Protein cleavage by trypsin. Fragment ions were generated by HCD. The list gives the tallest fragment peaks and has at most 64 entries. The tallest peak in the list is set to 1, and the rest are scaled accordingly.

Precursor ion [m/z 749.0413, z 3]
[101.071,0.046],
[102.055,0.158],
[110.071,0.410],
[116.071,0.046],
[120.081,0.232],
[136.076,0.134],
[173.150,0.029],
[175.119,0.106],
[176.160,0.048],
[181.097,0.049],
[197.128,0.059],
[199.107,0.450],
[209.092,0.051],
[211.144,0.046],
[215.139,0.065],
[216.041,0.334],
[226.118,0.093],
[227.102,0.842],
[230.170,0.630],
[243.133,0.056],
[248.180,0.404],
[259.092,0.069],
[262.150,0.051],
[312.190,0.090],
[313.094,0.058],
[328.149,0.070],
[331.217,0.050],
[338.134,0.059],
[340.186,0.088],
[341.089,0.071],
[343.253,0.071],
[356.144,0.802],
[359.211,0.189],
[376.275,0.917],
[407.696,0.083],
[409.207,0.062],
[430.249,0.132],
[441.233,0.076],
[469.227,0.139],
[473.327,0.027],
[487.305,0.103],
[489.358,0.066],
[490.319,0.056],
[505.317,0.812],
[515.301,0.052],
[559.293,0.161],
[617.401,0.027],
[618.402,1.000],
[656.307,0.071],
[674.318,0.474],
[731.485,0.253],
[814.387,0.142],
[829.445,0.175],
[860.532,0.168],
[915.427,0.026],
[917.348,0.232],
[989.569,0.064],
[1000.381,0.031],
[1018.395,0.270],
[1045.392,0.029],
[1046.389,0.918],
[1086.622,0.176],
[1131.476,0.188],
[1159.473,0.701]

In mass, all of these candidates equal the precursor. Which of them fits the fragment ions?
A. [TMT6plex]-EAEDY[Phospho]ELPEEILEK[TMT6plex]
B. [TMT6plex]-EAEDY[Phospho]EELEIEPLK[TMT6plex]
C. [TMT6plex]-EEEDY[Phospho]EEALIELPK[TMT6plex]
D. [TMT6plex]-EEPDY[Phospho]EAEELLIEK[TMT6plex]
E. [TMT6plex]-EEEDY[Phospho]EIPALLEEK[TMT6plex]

Select A ([TMT6plex]-EAEDY[Phospho]ELPEEILEK[TMT6plex]).

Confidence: high
Peak annotations: 618.40 = y3, 1046.39 = b6, 376.28 = y1, 227.10 = internal PE, 505.32 = y2, 356.14 = internal PEE, 1159.47 = b7, 230.17 = whole tag, 674.32 = b4, 199.11 = internal PE-CO, 216.04 = imm Y(ph), 1018.40 = a6, 731.49 = y4, 917.35 = b5, 359.21 = b1, 1131.48 = a7, 1086.62 = y7, 860.53 = y5, 559.29 = b3, 102.06 = imm E, 469.23 = internal ELPE, 136.08 = imm Y, 430.25 = b2, 487.31 = y2-H2O, 340.19 = internal ELP, 656.31 = b4-H2O, 259.09 = internal EE, 215.14 = internal EL-CO, 989.57 = y6, 338.13 = internal PEE-H2O, 243.13 = internal EL, 209.09 = internal PE-H2O, 331.22 = a1, 211.14 = internal LP